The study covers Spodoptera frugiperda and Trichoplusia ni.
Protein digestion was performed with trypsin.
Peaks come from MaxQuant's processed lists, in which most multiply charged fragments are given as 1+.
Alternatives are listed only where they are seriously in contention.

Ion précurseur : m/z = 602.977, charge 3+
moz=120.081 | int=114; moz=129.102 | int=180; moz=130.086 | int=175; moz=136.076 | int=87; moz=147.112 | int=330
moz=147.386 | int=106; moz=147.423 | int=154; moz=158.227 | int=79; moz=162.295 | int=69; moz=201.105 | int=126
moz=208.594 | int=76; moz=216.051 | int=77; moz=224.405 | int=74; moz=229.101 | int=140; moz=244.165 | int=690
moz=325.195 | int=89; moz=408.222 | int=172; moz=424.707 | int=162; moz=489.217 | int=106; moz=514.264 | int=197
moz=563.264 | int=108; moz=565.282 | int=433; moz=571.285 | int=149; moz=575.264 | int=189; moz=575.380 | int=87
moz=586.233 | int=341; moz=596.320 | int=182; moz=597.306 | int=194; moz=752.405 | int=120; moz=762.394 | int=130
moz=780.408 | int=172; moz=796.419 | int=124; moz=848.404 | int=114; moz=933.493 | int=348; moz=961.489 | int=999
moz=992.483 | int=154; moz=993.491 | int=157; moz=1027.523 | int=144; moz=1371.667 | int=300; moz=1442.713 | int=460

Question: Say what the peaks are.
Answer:
* 120.081 = F immonium
* 129.102 = y1-H2O
* 130.086 = y1-NH3
* 147.112 = y1
* 325.195 = b3
* 408.222 = y7++
* 514.264 = y9++
* 565.282 = b11++
* 596.320 = b6
* 597.306 = precursor-NH3+++
* 752.405 = a8
* 762.394 = b8-H2O
* 780.408 = b8
* 992.483 = b10
* 993.491 = b10 iso1
* 1027.523 = y9
* 1371.667 = b13
* 1442.713 = b14

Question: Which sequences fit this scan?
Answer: PARPSSPSPDHIEAFAK (secure)